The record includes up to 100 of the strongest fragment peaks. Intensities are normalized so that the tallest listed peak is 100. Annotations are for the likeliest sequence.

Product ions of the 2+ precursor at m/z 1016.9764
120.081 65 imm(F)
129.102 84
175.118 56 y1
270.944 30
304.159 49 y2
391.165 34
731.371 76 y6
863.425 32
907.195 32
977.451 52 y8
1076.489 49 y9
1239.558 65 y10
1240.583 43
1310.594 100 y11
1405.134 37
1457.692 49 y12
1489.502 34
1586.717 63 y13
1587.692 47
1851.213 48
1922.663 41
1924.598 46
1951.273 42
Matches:
1) GKGGFEFAYVMDNLAEER	0.98
Elemental formula: C90H133N23O29S; Matched intensity: 53%; Cleavages seen: 9 of 17; Residues the ladder does not order: G1-F5, M11-D12, N13-E16

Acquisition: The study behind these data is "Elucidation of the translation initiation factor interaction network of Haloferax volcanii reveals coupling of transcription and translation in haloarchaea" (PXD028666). Species sampled: Haloferax volcanii. Conditions of this sample: material: cytoplasmic extract, nickel affinity eluate; extract: His6-tag co-affinity isolation, tryptic digest. The proteins had been digested by trypsin. The spectra come from LTQ Orbitrap Velos, and fragmentation was by HCD.